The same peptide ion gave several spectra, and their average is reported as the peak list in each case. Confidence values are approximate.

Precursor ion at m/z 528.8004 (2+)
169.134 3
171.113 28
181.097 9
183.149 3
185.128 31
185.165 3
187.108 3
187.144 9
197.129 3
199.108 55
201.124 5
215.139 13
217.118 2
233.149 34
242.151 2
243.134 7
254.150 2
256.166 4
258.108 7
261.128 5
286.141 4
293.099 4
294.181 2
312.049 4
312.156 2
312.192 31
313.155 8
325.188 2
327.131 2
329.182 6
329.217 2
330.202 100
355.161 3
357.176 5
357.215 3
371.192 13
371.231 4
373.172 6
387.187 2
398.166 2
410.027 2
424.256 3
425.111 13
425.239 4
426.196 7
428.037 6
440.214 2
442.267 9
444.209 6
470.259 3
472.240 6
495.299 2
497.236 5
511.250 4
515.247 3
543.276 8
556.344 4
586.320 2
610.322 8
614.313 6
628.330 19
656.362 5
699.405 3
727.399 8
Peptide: LAADVTGVPTL
Confidence: 99%
Share of listed intensity explained: 72%
Backbone bonds with an ion: 7 of 10
Protein match: Isocitrate lyase (aceA, P0A9G6)
Protein positions: 218-228
Order taken from the database: L1-A2, T6-G7, T10-L11
Marked peaks: 233.149 y2 | 330.202 y3 | 185.128 b2 | 256.166 b3 | 371.192 b4 | 470.259 b5 | 628.330 b7 | 727.399 b8 | 215.139 y2-H2O | 312.192 y3-H2O | 610.322 b7-H2O | 442.267 a5 | 699.405 a8 | 169.134 VP-CO internal | 171.113 PT-CO internal | 181.097 PT-H2O internal | 197.129 VP internal | 199.108 PT internal | 201.124 VT internal | 254.150 GVP internal | 258.108 AAD internal | 286.141 ADV internal | 357.176 AADV internal | 357.215 VTGV internal | 373.172 DVTG internal | 387.187 ADVT internal

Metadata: The analysed material came from Escherichia coli. The peptide ions were fragmented by HCD.